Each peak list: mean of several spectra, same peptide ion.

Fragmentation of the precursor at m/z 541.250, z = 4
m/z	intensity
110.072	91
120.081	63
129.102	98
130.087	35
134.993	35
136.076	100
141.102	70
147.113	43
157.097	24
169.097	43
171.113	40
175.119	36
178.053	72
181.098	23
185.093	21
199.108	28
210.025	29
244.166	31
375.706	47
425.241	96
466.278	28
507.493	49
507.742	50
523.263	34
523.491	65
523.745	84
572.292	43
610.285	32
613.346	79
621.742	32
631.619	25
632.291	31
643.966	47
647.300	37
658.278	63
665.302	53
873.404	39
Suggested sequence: APTM(ox)AEM(ox)YRDDVHFYRK, firm, 99%
PTMs: oxidation on M4 and oxidation on M7 | Calculated monoisotopic mass: 2160.9721 Da | Explained intensity: 63% | Order not shown by the fragments: A5-D11, Y15-R16
Fragment annotation: y1 147.113; y3 466.278; y4 613.346; y5++ 375.706; y6++ 425.241; y13++ 873.404; y14+++ 631.619; y15+++ 665.302; y16++++ 523.491; b2 169.097; y1-H2O 129.102; y1-NH3 130.087; a2 141.102; PT-CO internal 171.113; PT-H2O internal 181.098; PT internal 199.108; immonium H 110.072; immonium F 120.081; immonium Y 136.076; y16++++ M+1 523.745

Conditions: The sample derives from Escherichia coli. Acquired with HCD fragmentation.